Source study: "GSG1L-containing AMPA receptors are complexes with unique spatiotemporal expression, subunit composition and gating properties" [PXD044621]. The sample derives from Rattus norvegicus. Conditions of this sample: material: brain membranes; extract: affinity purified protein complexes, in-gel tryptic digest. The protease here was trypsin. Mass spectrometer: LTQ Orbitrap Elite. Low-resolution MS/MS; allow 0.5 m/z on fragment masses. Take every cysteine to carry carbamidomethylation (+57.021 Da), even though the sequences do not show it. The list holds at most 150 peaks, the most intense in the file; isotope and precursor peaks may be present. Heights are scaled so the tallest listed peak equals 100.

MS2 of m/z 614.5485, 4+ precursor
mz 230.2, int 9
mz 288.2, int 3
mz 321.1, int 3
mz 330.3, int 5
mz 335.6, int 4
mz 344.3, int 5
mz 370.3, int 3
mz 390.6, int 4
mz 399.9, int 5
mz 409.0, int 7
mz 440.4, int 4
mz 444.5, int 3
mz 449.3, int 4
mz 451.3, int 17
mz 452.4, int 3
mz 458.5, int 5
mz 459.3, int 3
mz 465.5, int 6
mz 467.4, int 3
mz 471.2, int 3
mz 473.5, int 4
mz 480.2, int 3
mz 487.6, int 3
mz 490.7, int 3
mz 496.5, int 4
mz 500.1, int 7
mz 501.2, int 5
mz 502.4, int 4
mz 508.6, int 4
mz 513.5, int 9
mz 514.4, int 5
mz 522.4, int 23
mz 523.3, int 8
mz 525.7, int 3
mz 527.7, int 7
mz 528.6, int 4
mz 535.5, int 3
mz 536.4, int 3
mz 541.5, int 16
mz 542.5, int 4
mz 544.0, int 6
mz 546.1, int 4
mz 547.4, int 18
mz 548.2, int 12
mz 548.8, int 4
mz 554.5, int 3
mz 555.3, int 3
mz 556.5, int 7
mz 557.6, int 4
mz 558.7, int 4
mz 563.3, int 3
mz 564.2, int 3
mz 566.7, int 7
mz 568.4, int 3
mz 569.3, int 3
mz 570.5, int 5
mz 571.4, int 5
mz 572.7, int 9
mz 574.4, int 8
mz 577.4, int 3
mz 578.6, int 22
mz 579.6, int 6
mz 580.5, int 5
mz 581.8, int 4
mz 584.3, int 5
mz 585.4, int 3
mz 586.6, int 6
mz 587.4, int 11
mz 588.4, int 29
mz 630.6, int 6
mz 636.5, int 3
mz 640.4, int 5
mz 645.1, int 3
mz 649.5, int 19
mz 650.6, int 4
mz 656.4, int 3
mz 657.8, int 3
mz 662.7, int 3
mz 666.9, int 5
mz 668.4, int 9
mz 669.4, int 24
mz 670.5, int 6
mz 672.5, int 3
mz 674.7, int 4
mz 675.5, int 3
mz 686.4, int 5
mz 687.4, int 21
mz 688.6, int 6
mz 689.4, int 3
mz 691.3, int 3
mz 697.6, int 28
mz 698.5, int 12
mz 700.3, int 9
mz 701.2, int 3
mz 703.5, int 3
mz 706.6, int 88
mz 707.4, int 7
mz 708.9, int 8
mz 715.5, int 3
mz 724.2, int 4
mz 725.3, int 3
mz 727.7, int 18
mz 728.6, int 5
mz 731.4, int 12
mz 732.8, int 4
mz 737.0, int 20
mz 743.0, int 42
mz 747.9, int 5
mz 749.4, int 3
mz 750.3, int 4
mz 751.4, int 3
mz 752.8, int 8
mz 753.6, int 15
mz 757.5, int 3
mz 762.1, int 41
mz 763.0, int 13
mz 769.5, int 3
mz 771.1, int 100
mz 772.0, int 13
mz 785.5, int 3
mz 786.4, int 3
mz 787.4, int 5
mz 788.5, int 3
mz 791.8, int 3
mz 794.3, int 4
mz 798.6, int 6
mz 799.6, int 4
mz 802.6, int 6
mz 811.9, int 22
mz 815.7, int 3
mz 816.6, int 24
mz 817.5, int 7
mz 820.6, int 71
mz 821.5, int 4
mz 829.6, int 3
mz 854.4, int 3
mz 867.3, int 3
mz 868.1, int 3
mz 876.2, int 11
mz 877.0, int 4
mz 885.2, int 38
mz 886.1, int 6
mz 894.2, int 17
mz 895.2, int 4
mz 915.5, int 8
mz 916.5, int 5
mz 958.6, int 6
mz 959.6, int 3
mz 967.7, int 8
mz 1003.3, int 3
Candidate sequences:
1. TKWGTIEVENTTHCEFAYLR	0.99
Mods: only the fixed ones
Elemental formula: C109H163N29O34S
Precursor mass error: +0.4 ppm
Bonds covered: 10 of 19
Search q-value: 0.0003
Observed mass: 2454.165 Da
Stretches of unproven order: T1-K2, W3-T5, T11-E15, Y18-R20
Fragment matches:
y3	451.3
y4	522.4
y5	669.4
y10^2	649.5
y11^2	706.6
y12^2	771.1
y13^2	820.6
y14^2	885.2
y18^3	743.0
b2	230.2
b5	574.4
b6	687.4
b7	816.6
b15^2	894.2
b16^2	967.7
y12-H2O^2	762.1
y13^3 or b14-H2O^3	547.4
y3 iso1	452.4
y4 iso1	523.3
b6 iso1	688.6
b7 iso1	817.5